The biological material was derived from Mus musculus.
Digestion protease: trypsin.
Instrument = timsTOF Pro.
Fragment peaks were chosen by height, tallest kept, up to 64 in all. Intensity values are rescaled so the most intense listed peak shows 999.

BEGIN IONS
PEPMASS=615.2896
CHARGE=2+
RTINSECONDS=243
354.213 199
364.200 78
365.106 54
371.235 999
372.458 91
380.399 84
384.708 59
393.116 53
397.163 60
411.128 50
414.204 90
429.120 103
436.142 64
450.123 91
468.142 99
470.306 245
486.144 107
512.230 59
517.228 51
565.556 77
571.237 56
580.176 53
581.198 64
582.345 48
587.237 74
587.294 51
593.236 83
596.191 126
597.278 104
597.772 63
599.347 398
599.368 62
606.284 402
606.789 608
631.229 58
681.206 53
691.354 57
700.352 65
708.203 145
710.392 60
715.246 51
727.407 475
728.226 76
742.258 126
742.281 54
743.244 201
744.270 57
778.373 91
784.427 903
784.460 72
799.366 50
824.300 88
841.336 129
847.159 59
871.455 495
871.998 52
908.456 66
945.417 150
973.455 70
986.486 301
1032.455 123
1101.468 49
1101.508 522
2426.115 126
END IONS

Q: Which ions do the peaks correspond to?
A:
371.24,y_3 +PVR
470.31,y_4 +V
599.35,y_5 +E
727.41,y_6 +Q
364.20,y_6²⁺
784.43,y_7 +G
871.46,y_8 +S
986.49,y_9 +D
1101.51,y_10 +D
631.23,b_6
354.21,y_3-NH3
429.12,b_4-NH3
486.14,b_5-NH3
742.26,b_7-H2O
743.24,b_7-NH3
841.34,b_8-H2O
606.28,parent-H2O²⁺

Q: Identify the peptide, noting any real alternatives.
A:
1. QDDSGQEVPVR - confident

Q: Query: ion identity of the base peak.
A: The peak at m/z 371.235 is the ion y_3, which here means the last 3 residues (PVR), charge 1+.

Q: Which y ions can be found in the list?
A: y3, y4, y5, y6, y7, y8, y9 and y10.